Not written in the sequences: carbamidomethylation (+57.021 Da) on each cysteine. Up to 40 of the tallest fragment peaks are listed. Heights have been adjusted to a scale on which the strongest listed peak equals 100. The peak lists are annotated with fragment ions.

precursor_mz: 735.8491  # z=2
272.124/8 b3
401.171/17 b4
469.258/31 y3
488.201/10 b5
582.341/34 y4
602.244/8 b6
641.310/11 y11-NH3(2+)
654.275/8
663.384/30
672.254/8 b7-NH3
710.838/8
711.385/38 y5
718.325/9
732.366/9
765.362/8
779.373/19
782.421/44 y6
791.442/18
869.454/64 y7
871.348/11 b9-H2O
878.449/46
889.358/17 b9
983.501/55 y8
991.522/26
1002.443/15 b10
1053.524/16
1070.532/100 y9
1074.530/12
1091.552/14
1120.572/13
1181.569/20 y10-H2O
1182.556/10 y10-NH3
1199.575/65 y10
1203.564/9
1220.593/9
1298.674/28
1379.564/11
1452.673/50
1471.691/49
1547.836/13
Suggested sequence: GDVESNSAEIFFR [0.99]
Mods: none; Calculated mass: 1469.6787 Da; Precursor error: +3.4 ppm; Matched intensity: 58%; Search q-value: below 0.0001; Measured neutral mass: 1469.684 Da

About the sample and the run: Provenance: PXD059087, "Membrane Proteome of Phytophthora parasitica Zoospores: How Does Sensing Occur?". The biological material was derived from Phytophthora nicotianae. Sample details: material: zoospore flagella membrane fraction; time: zoospore stage; medium: V8 liquid medium, then 2% water agar for 7 days, zoospores released in water; extract: membrane-enriched (Mem-PER), SDS-PAGE gel band in-gel tryptic digest. Enzyme: trypsin. Mass spectrometer: timsTOF Pro.